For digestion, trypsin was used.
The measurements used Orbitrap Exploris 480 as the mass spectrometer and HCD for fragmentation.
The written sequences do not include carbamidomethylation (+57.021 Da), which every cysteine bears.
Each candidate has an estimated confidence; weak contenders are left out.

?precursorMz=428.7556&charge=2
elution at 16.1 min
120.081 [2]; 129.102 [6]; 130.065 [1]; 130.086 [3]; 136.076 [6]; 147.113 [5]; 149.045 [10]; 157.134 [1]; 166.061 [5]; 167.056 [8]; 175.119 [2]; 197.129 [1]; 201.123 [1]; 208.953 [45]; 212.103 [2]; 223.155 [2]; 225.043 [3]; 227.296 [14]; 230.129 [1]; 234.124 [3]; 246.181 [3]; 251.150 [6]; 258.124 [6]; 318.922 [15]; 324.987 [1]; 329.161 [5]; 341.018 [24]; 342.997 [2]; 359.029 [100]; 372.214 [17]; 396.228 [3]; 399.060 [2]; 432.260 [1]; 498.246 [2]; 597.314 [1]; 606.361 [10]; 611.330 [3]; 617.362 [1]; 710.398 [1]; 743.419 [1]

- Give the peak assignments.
  147.113 = y1 +K, 246.181 = y2 +V, 606.361 = y6, 743.419 = y7 +H, 372.214 = y7²⁺, 251.150 = b2 +IH, 611.330 = b6, 710.398 = b7 +V, 129.102 = y1-H2O, 130.086 = y1-NH3, 432.260 = y4-H2O, 223.155 = a2, 120.081 = Imm-F

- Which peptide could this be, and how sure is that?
  IHGVGFVK
Confidence: 0.99
Close rivals: none found

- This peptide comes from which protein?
  Anoctamin-1 (ANO1, Q5XXA6), residues 150 to 157.